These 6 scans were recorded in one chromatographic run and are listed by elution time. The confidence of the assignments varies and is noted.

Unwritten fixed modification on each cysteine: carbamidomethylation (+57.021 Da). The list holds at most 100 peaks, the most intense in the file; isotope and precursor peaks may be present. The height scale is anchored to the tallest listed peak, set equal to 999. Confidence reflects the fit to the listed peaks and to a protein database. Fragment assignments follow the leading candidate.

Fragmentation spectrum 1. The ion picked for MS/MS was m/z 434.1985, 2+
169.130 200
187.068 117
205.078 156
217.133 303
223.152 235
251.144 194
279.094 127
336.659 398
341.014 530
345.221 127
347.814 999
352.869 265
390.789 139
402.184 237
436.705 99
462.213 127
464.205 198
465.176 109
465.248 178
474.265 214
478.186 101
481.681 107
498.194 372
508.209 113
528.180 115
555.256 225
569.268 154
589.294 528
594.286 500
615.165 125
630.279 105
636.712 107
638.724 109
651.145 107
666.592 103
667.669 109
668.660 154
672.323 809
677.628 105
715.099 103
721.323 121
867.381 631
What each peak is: 345.221 = y3 | 474.265 = y4 | 589.294 = y5 | 279.094 = b2 | 867.381 = parent
Peptide call: YDDEGIR - 0.90
Protein's organism: Cuniculiplasma divulgatum
Residues whose order the peaks leave open: Y1-D2, G5-R7

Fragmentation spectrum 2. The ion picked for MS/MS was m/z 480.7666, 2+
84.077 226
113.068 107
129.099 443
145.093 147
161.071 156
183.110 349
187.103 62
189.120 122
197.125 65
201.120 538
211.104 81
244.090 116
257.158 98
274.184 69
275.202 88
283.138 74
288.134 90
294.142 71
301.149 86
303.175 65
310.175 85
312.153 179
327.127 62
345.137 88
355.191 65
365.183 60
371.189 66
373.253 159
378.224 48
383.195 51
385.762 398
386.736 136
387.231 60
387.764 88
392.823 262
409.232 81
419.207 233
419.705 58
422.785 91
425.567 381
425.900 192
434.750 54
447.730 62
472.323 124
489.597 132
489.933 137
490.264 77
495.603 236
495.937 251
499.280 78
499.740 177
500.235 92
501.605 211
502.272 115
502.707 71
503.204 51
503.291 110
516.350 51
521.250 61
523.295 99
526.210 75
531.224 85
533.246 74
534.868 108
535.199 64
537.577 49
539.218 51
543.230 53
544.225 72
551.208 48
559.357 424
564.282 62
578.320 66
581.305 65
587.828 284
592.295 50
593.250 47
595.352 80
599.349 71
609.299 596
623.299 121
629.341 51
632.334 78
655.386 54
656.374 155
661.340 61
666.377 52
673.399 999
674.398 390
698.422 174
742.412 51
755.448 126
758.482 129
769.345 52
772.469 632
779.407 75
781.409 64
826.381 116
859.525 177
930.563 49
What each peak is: 274.184 = y2 | 373.253 = y3 | 472.323 = y4 | 559.357 = y5 | 673.399 = y6 | 772.469 = y7 | 386.736 = y7^2 | 288.134 = b3 | 257.158 = y2-NH3 | 655.386 = y6-H2O | 656.374 = y6-NH3 | 755.448 = y7-NH3 | 378.224 = y7-NH3^2 | 161.071 = a2 | 283.138 = internal VNS-H2O | 301.149 = internal VNS | 674.398 = y6 13C
Peptide call: GMVNSVVVR - 0.99
Protein's organism: Cuniculiplasma divulgatum
Residues whose order the peaks leave open: G1-M2, V8-R9

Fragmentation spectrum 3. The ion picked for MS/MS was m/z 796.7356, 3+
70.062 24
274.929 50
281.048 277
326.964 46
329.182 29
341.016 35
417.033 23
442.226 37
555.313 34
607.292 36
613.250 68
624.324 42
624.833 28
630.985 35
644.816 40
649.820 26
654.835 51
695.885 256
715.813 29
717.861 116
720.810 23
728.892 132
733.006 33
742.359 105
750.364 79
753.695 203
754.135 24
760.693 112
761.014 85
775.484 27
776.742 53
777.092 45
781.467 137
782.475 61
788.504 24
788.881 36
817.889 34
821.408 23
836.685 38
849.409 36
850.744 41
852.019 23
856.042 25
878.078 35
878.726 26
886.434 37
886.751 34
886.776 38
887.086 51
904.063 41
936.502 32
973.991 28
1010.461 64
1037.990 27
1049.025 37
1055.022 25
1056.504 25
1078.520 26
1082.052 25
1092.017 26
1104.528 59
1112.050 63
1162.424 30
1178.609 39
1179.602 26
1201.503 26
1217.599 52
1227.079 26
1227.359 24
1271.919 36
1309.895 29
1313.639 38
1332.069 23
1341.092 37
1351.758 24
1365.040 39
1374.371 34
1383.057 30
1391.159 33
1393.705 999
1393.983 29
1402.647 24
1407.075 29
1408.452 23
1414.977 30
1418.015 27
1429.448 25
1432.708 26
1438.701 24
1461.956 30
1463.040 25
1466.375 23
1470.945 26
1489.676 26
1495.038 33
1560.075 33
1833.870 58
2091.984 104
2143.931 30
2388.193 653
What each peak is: 1010.461 = y9 | 788.881 = y16^2 | 1833.870 = y19 | 973.991 = y20^2 | 442.226 = b4 | 555.313 = b5 | 2388.193 = parent
Peptide call: VDINITVGGPQGGGIDTSSNMISR - 0.60

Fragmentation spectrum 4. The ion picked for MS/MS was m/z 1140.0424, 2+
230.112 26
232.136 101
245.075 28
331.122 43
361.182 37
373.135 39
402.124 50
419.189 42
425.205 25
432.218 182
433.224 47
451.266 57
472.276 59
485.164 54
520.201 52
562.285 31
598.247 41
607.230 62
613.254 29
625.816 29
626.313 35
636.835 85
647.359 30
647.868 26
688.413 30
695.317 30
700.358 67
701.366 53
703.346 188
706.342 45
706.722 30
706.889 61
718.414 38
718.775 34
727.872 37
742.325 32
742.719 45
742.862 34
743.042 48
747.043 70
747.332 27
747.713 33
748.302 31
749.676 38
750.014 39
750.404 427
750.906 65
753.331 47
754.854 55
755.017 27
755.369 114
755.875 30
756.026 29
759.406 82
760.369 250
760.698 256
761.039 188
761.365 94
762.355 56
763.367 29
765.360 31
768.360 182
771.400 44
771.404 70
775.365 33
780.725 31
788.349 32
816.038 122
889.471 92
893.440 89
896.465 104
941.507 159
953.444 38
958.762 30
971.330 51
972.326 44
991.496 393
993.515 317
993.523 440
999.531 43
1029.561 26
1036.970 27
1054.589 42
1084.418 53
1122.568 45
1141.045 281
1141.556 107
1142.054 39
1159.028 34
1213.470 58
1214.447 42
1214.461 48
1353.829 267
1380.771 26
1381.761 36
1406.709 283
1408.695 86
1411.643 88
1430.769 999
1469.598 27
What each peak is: 472.276 = y4 | 700.358 = y6 | 771.400 = y7 | 941.507 = y9 | 1054.589 = y10 | 701.366 = y6 13C
Peptide call: EVLNMCSNNYLGLANNPEVK - 0.90
Residues whose order the peaks leave open: E1-Y10, G12-L13, P17-K20

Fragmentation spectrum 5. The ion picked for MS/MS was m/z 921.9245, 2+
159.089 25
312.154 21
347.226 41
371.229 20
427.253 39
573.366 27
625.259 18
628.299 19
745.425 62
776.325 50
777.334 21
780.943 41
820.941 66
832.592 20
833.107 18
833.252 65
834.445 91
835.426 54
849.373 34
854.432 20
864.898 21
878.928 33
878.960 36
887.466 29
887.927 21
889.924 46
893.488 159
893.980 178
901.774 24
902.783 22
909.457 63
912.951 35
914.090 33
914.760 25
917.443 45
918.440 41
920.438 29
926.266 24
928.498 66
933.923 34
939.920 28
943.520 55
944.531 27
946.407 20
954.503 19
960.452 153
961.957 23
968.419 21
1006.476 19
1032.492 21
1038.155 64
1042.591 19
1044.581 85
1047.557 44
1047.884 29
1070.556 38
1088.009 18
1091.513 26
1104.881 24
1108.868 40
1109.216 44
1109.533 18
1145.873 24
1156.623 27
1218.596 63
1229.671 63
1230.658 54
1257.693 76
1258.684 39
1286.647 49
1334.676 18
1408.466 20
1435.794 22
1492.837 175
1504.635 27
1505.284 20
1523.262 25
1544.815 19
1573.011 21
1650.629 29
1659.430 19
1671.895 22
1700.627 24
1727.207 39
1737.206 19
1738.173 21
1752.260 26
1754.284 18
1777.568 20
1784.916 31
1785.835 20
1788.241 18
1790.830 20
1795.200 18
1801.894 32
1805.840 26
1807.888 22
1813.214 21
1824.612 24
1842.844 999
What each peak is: 776.325 = y6 | 1218.596 = y10 | 625.259 = b6 | 1842.844 = parent | 777.334 = y6 13C
Peptide call: TGFGFDPVFVPENCEK - 0.60

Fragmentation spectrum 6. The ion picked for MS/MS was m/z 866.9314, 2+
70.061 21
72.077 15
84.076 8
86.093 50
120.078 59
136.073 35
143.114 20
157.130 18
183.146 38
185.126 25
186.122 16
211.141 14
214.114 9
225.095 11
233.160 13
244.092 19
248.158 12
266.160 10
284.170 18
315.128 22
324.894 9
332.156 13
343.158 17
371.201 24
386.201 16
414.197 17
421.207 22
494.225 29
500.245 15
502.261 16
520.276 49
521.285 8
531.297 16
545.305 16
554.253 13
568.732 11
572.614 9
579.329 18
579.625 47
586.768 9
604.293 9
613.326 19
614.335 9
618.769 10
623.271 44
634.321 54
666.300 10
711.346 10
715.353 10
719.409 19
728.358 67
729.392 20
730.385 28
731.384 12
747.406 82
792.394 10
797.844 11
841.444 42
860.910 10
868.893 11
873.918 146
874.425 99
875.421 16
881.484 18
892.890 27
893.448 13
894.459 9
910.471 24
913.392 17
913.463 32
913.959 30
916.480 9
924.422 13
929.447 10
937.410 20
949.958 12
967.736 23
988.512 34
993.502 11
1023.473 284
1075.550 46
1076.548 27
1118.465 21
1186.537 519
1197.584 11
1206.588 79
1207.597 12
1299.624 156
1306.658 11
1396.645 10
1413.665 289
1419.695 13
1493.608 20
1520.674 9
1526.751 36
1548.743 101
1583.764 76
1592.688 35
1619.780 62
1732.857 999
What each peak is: 284.170 = y2 | 371.201 = y3 | 500.245 = y4 | 613.326 = y5 | 728.358 = y6 | 841.444 = y7 | 988.512 = y8 | 1075.550 = y9 | 1206.588 = y10 | 1419.695 = y12 | 1548.743 = y13 | 1619.780 = y14 | 185.126 = b2 | 266.160 = y2-H2O | 1732.857 = parent | 86.093 = immonium L/I | 614.335 = y5 13C | 1076.548 = y9 13C | 1207.597 = y10 13C
Peptide call: IAENVMSFLDLESHK - 0.90
Protein's organism: Cuniculiplasma divulgatum
Residues whose order the peaks leave open: N4-V5, H14-K15

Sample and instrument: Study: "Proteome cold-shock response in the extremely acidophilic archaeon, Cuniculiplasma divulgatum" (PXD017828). The sample originates from Cuniculiplasma divulgatum. The study asks how the acidophilic archaeon Cuniculiplasma divulgatum responds to a short cold shock. Triplicate exponential cultures grown at 37 °C were split; one half was placed at 0 °C for 3 h while the other half stayed at 37 °C, and intracellular proteomes were compared by label-free quantification. Cells bead-beaten in ammonium bicarbonate with protease inhibitors; RapiGest denaturation, DTT/iodoacetamide, overnight trypsin digestion; glycophosphorylase B standard spiked; nanoACQUITY UPLC with SYNAPT G2-Si label-free quantification. Sample conditions: strain: S5 (JCM 30642T); material: cells; medium: modified DSMZ medium 88. Protease: trypsin.